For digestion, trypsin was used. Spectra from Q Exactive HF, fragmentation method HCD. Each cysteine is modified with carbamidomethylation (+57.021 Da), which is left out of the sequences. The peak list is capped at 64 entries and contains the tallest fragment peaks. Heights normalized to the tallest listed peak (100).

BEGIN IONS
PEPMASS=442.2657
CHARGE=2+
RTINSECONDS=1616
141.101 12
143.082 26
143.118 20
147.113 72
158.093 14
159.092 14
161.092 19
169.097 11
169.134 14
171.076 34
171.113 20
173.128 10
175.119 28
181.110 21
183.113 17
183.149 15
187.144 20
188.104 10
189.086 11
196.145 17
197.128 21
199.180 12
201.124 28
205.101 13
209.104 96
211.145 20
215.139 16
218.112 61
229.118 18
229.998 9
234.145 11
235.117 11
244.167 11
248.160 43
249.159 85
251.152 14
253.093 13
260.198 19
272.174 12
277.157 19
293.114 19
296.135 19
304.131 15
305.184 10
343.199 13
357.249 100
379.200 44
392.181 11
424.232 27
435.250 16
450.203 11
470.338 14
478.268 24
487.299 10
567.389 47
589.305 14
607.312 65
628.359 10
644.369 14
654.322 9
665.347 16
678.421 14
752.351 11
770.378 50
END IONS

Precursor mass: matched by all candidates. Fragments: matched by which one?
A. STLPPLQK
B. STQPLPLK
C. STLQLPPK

(B)
In terms of matched b and y ions, the counts are 2 for A, 6 for B and 3 for C.

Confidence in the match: 99%
Fragment ions: 147.113: y1, 260.198: y2, 357.249: y3, 470.338: y4, 567.389: y5, 189.086: b2, 678.421: y6-NH3, 171.076: b2-H2O, 607.312: b6-NH3, 161.092: a2